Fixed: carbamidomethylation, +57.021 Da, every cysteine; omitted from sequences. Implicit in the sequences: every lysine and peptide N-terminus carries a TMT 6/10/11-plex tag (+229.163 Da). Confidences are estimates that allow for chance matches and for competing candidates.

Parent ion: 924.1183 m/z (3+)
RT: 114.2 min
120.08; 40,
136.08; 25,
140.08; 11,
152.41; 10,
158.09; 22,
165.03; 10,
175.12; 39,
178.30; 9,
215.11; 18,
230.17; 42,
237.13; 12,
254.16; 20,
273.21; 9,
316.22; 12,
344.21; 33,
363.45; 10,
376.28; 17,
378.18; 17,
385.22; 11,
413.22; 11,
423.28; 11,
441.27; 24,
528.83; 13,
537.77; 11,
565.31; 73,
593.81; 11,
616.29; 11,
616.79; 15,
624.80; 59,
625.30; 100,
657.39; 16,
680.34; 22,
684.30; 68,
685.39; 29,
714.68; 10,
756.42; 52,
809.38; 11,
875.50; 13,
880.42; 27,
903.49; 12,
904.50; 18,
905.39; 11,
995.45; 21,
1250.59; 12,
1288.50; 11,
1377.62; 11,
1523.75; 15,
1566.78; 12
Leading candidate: GGPPFAFVEFEDPRDAEDAVYGR (99%)
Theoretical neutral mass: 2769.3237 Da | Mass error: +3.4 ppm | Share of listed intensity explained: 68% | Bond coverage: 12 of 22 | Source protein: Serine/arginine-rich splicing factor 1 (Srsf1, Q6PDM2) | Residues: 52-74 | Species: Mus musculus | Observed mass: 2769.333 Da
Annotation:
565.31,y5
684.30,int(PRDAED)
624.80,y11^2
756.42,b6
230.17,tag ion
120.08,immonium F
175.12,y1
344.21,b2
685.39,b5
880.42,y8
136.08,immonium Y
441.27,b3
680.34,y6
158.09,y1-NH3
995.45,y9
254.16,int(PR)
215.11,y2-NH3
378.18,y3-NH3
657.39,a5
616.79,y11-NH3^2 13C
875.50,a7
903.49,b7
316.22,a2
809.38,y7
413.22,int(PPFA)
616.29,y11-NH3^2

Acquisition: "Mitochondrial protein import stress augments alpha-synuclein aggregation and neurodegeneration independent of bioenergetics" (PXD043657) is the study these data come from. The sample was obtained from Mus musculus. Sample conditions: material: spinal cord, Triton X-100 insoluble fraction; extract: 0.5% Triton X-100 insoluble fraction. Protein cleavage by trypsin. The measurements were made on Orbitrap Fusion Lumos.